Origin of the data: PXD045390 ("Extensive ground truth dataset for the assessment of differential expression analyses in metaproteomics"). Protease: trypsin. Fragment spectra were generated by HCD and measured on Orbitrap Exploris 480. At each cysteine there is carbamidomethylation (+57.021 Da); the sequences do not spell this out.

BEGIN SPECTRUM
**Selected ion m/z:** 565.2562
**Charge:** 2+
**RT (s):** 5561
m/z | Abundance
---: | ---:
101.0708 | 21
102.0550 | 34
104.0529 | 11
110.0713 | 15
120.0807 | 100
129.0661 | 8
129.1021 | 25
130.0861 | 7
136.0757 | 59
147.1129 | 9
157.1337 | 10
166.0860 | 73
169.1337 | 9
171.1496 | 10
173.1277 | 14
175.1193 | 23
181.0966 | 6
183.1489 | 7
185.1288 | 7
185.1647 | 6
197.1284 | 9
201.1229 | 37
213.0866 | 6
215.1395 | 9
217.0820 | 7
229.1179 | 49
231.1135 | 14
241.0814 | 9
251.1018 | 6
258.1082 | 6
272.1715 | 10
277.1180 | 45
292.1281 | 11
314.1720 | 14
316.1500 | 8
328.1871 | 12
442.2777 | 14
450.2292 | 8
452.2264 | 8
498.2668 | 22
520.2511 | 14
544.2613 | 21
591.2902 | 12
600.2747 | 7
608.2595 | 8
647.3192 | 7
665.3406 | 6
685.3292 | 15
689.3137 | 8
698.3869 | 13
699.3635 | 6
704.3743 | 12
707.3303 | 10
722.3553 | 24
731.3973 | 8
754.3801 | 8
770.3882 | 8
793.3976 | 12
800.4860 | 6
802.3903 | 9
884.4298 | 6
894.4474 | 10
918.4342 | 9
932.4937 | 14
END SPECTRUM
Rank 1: VEVTDYQEF
How sure: 98%
PTMs: none
Precursor mass error: +0.3 ppm
Share of listed intensity explained: 49%
Cleavages seen: 5 of 8
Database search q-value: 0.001
Peak labels: 166.0860 = y1 +F; 229.1179 = b2 +VE; 328.1871 = b3 +V; 544.2613 = b5 +TD; 707.3303 = b6 +Y; 277.1180 = y2-18; 689.3137 = b6-18; 201.1229 = a2; 217.0820 = int TD; 258.1082 = int QE; 292.1281 = int YQ; 316.1500 = int VTD; 101.0708 = Q immonium; 102.0550 = E immonium; 120.0807 = F immonium; 136.0757 = Y immonium